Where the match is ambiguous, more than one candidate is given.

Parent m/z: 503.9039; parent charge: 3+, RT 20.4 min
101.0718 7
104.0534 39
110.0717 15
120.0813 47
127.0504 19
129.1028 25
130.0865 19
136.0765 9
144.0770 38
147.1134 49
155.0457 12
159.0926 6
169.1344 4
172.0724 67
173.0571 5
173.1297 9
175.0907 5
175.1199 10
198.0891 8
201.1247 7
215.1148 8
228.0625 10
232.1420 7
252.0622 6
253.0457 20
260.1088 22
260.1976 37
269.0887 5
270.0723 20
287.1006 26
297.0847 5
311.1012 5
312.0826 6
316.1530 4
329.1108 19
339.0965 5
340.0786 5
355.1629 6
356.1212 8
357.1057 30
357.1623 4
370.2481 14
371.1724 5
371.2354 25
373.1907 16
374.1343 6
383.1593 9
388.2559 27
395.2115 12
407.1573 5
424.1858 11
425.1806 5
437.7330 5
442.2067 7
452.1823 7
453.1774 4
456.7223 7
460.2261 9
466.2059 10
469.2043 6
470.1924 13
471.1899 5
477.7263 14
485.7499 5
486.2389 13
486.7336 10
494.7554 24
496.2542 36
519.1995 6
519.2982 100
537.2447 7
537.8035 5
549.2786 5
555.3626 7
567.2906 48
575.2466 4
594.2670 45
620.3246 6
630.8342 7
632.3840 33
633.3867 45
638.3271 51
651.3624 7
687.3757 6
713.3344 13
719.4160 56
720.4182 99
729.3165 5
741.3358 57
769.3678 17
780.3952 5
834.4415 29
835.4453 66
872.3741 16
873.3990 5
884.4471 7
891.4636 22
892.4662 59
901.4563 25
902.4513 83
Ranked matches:
* HEQAAGFMAATYGR | firm, 99%
PTMs: none
Chemical formula: C65H96N20O20S
Theoretical neutral mass: 1508.6830 Da
Precursor mass error: +4.5 ppm
Stretches of unproven order: H1-Q3
Peak annotations:
b7 741.3358
y6 638.3271
y5 567.2906
imm(F) 120.0813
b6 594.2670
imm(M) 104.0534
y4 496.2542
y7 769.3678
b8 872.3741
imm(H) 110.0717
y3 395.2115
b4 466.2059
y1 175.1199
imm(Y) 136.0765
b3^2 198.0891
y2-NH3 215.1148
imm(Q) 101.0718
b5 537.2447
y2 232.1420
y6-H2O 620.3246
y5-H2O 549.2786
b7^2 371.1724
Apparently also in the isolation window: NGDSLMQIK, charge 2, m/z 503.26; its peaks: y1 147.1134, b2 172.0724, y2 260.1976, b3 287.1006, b4 374.1343, y3 388.2559, y4 519.2982, y5 632.3840, y6 719.4160, y7 834.4415, y8 891.4636

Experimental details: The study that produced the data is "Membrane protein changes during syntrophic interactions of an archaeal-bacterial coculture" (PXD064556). The study covers Nitratidesulfovibrio vulgaris str. Hildenborough and Methanococcus maripaludis S2. Conditions of this sample: material: whole cells; medium: CCMA medium, anaerobic, 37 °C; time: stationary phase. enzyme=trypsin. Acquisition details: instrument Orbitrap Exploris 480, fragmentation HCD.